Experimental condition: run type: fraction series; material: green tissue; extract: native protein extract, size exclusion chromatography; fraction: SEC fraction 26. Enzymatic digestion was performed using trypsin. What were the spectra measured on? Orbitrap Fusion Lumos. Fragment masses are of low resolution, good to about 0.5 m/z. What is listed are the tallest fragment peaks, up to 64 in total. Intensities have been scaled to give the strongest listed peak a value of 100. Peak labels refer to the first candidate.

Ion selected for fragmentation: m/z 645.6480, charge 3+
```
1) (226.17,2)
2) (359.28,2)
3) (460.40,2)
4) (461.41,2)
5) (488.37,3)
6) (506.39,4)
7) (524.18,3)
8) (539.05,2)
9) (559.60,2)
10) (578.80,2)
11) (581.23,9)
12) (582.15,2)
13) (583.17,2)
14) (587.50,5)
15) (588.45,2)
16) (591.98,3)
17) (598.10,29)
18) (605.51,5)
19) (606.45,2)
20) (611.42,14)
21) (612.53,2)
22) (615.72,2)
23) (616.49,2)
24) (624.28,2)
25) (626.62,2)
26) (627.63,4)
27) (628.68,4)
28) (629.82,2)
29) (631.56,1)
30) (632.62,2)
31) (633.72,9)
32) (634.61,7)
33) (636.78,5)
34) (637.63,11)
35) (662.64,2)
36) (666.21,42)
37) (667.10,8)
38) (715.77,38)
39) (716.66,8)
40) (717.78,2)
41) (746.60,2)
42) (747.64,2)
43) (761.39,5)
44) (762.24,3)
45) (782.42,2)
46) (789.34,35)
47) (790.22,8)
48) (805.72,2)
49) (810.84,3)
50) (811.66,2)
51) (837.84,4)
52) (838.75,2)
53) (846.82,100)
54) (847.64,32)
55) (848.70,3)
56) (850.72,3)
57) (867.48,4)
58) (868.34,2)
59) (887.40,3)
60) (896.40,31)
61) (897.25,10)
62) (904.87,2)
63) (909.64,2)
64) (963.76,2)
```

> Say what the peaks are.
y9 2+ 581.23
y10 2+ +I 637.63
y11 2+ +G 666.21
y12 2+ +V 715.77
y13 2+ +F 789.34
y14 2+ +D 846.82
y15 2+ +V 896.40
y15 3+ 598.10
b5 506.39

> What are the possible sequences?
1. GSVDFVGINHYTTYYAK [99%]